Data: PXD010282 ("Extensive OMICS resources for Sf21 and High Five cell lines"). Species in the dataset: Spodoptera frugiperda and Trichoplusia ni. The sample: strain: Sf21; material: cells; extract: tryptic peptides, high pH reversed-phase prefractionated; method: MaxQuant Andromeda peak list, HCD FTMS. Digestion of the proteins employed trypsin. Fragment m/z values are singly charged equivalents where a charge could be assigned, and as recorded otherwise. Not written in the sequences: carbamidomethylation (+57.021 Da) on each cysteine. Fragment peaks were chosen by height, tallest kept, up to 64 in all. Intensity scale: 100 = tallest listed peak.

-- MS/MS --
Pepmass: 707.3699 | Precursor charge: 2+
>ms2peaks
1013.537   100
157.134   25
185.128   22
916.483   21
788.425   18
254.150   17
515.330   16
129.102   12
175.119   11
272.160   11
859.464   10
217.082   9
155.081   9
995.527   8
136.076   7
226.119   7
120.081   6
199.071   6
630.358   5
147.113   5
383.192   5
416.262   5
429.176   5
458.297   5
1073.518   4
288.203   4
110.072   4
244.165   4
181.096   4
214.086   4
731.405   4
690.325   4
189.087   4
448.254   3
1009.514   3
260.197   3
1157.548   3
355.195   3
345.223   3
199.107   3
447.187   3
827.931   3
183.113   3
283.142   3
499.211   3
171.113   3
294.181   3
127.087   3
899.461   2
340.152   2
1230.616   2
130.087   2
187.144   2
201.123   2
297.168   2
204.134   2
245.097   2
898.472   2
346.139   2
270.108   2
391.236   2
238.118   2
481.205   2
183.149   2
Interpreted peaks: y1 (175.119), y2 (288.203), y3 (345.223), y4 (416.262), y5 (515.330), y6 (630.358), y7 (731.405), y8 (788.425), y9 (859.464), y10 (916.483), y11 (1013.537), b2 (185.128), b3 (272.160), y10-H2O (898.472), y10-NH3 (899.461), y11-H2O (995.527), b3-H2O (254.150), b4-H2O (383.192), a2 (157.134), a3 (244.165), int(PG-CO) (127.087), int(PG) (155.081), int(VA) (171.113), int(LS-H2O) (183.113), int(SE-CO) (189.087), int(SE-H2O) (199.071), int(LS) (201.123), int(SE) (217.082), int(PGA) (226.119), int(PGAG) (283.142), int(PGAGTD) (499.211)
Match: ALSEPGAGTDVAGIR
Confidence in the match: secure, 99%
Mods: none | Theoretical neutral mass: 1412.7260 Da | Error: -0.5 ppm | Intensity explained: 75% | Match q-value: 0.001 | Neutral mass: 1412.725 Da | Specificity: one end was not made by the enzyme | Order not fixed by the main ion series: A1-L2